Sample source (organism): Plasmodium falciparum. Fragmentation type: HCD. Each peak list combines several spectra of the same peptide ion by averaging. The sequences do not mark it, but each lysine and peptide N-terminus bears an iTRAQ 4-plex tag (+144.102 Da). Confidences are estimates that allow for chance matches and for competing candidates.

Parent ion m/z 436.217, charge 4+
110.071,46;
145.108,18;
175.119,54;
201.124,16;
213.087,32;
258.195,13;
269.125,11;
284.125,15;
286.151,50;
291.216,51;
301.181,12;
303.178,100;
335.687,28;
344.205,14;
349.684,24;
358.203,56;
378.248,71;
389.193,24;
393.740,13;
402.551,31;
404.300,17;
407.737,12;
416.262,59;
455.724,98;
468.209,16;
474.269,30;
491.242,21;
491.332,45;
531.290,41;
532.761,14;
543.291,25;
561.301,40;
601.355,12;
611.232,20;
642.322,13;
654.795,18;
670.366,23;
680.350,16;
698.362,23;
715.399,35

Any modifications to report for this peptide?
No reportable modification.

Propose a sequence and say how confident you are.
LSESHPDATEDLQR - 0.99

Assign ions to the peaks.
175.119 [y1], 303.178 [y2], 416.262 [y3], 531.290 [y4], 258.195 [b1], 474.269 [b3], 561.301 [b4], 698.362 [b5], 349.684 [b5(2+)], 455.724 [b7(2+)], 491.242 [b8(2+)], 286.151 [y2-NH3], 642.322 [y5-H2O], 543.291 [b4-H2O], 680.350 [b5-H2O], 532.761 [b9-H2O(2+)], 654.795 [b11-H2O(2+)], 670.366 [a5], 213.087 [PD internal], 284.125 [PDA internal], 110.071 [imm H], 145.108 [whole tag]

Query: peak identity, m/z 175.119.
The peak at m/z 175.119 comes from y1, that is, the last residue (R), charge 1+.